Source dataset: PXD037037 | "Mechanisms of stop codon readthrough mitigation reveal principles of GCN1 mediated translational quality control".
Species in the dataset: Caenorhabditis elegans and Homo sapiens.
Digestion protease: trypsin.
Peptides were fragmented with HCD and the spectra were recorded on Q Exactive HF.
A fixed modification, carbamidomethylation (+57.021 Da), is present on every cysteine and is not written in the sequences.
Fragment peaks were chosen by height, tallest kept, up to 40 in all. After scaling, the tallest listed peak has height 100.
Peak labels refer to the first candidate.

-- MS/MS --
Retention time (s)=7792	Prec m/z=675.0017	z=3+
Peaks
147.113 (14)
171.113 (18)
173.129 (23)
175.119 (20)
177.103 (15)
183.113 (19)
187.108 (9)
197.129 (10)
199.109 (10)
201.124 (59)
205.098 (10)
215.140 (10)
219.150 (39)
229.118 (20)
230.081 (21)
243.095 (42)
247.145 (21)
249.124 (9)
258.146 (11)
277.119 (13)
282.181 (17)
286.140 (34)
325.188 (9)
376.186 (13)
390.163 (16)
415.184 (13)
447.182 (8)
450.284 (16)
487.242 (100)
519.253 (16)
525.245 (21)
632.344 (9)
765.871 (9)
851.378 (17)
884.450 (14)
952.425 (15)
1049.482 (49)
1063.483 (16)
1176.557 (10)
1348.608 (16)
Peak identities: 147.113 y_1 | 219.150 a_2 | 247.145 b_2 | 376.186 b_3 | 450.284 y_3 | 765.871 y_14-H2O++ | 1063.483 y_9 | 1176.557 y_10 | 1348.608 y_12
Rank 1: VFEVSLGDLNN[Ammonia-loss]SEADFRK
Estimated confidence: outside chance, 20%
Runners-up: VFEVSLGDLN[Ammonia-loss]NSEADFRK (outside chance, 20%)
Neutral mass: 2021.983 Da